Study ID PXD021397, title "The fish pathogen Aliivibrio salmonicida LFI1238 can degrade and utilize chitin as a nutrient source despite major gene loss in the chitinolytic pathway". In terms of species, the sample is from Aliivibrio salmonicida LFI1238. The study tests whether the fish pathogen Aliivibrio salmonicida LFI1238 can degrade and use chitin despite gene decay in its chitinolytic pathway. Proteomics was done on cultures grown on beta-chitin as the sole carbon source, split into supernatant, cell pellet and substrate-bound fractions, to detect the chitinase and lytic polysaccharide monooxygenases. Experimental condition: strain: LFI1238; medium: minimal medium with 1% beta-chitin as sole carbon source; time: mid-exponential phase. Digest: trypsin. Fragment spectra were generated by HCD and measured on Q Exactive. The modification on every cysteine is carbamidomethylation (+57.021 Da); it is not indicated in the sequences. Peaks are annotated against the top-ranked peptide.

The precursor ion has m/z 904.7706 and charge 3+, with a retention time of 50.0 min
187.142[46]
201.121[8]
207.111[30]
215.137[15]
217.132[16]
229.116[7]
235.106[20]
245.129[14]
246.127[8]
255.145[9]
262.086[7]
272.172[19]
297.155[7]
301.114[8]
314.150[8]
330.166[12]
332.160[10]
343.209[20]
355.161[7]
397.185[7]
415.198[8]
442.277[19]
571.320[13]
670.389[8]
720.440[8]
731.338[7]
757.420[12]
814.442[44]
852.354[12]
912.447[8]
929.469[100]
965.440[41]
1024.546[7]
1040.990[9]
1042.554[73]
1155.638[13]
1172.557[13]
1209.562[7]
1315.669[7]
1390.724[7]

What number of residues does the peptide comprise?
Peptide length = 24 residues.

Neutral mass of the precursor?
(m/z − 1.00728) × 3 = 2711.290 Da.

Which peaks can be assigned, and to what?
272.172 is y2; 343.209 is y3; 442.277 is y4; 571.320 is y5; 670.389 is y6; 757.420 is y7; 814.442 is y8; 929.469 is y9; 1042.554 is y10; 1155.638 is y11; 1315.669 is y12; 235.106 is b2; 852.354 is b7; 965.440 is b8; 1209.562 is b10; 255.145 is y2-NH3; 912.447 is y9-NH3; 1024.546 is y10-H2O; 207.111 is a2; 201.121 is int LN(+0.98)-CO; 217.132 is int PF-CO; 229.116 is int LN(+0.98); 245.129 is int PF; 262.086 is int TC; 314.150 is int PFS-H2O; 332.160 is int PFS

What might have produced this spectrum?
SFMDEKNIPFSTCILN(+0.98)GSVEVAPR
Confidence: 99%
Close rivals: none in contention

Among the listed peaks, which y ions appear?
y2, y3, y4, y5, y6, y7, y8, y9, y10, y11 and y12.

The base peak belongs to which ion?
m/z 929.469 is labelled y9, which refers to the last 9 residues (NGSVEVAPR), charge 1+.

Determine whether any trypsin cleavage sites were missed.
Cleavage was missed after K6, for a total of 1.